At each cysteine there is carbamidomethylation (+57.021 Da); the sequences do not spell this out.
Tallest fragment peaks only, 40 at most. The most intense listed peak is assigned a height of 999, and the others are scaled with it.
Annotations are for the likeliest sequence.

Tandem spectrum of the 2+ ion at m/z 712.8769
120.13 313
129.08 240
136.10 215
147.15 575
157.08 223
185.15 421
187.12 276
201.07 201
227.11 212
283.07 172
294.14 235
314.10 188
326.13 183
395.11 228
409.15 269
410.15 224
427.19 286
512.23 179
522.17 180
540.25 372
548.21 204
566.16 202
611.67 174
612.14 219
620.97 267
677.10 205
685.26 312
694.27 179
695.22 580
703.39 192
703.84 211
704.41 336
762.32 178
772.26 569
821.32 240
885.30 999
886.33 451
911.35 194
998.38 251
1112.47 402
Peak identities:
147.15,y1 +K
294.14,y2 +M[+15.9949]
522.17,y4 +LD
685.26,y5 +Y
772.26,y6 +S
885.30,y7 +L
998.38,y8 +I
1112.47,y9 +N
620.97,y10++ +Q
185.15,b2 +LA
427.19,b4 +QN
540.25,b5 +I
129.08,y1-H2O
157.08,a2
512.23,a5
409.15,y3 or b4-H2O
703.84,precursor-H2O++
136.10,imm Y
886.33,y7 M+1
Peptide candidates: {"LAQNILSYLDM[+15.9949]K": 0.99}
Modifications: oxidation on M11; Monoisotopic mass: 1423.7381 Da; Precursor mass error: +0.8 ppm; Matched intensity: 58%; Bonds covered: 9 of 11; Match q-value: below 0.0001; Species: Mus musculus; Stretches of unproven order: L1-A2, L9-D10

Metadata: Taxonomy: Mus musculus. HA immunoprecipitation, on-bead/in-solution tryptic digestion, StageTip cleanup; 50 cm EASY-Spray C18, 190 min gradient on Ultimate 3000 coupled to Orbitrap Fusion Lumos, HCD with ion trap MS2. The protease used was trypsin. The mass spectrometer used was Orbitrap Fusion Lumos, with HCD as the fragmentation method. Fragments were measured at unit resolution, so match them within 0.5 m/z.